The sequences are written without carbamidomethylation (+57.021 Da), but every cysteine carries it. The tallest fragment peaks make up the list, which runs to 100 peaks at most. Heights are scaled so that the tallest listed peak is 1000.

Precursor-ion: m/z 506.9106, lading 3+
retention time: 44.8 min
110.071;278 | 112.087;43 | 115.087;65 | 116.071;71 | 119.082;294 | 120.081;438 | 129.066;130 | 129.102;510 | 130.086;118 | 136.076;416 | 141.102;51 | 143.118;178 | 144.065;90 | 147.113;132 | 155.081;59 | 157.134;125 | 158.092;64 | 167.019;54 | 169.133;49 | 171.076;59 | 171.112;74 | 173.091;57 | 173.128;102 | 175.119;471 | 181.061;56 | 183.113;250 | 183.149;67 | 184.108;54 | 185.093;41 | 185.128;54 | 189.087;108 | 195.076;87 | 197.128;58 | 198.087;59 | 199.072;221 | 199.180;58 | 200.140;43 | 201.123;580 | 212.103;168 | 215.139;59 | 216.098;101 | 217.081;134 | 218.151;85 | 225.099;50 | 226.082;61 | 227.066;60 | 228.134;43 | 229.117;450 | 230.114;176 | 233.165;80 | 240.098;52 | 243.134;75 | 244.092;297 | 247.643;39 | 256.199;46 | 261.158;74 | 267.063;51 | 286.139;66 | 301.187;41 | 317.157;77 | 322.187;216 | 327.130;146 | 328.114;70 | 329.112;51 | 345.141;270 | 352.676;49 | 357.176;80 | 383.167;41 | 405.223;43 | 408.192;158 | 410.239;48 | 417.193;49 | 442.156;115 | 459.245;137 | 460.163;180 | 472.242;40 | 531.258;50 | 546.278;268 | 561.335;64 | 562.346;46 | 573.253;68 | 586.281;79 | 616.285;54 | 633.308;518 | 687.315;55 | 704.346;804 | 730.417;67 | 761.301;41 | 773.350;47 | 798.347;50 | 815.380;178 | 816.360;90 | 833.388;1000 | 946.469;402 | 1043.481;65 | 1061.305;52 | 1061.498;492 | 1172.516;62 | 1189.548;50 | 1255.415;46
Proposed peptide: NTEIDLDSLMFAK, carrying a sodium ion in place of a proton (+21.982 Da) at an undetermined site
Est. probability: 90%
Measured neutral mass: 1517.710 Da
Ion assignments: 147.113 -> y1 +K, 218.151 -> y2 +A, 183.113 -> y3++ +F, 833.388 -> y7, 417.193 -> y7++, 946.469 -> y8 +L, 1061.498 -> y9 +D, 216.098 -> b2 +NT, 345.141 -> b3 +E, 573.253 -> b5 +ID, 129.102 -> y1-H2O, 130.086 -> y1-NH3, 200.140 -> y2-H2O, 201.123 -> y2-NH3, 815.380 -> y7-H2O, 816.360 -> y7-NH3, 408.192 -> y7-H2O++, 1043.481 -> y9-H2O, 198.087 -> b2-H2O, 199.072 -> b2-NH3, 327.130 -> b3-H2O, 328.114 -> b3-NH3, 120.081 -> imm. F

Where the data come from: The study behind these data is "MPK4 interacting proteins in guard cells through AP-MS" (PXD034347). Species: Arabidopsis thaliana. Sample conditions: treatment: bait: anti-FLAG immunoprecipitation; extract: anti-FLAG immunoprecipitate. The protease used was trypsin. Which instrument and fragmentation? Q Exactive and HCD.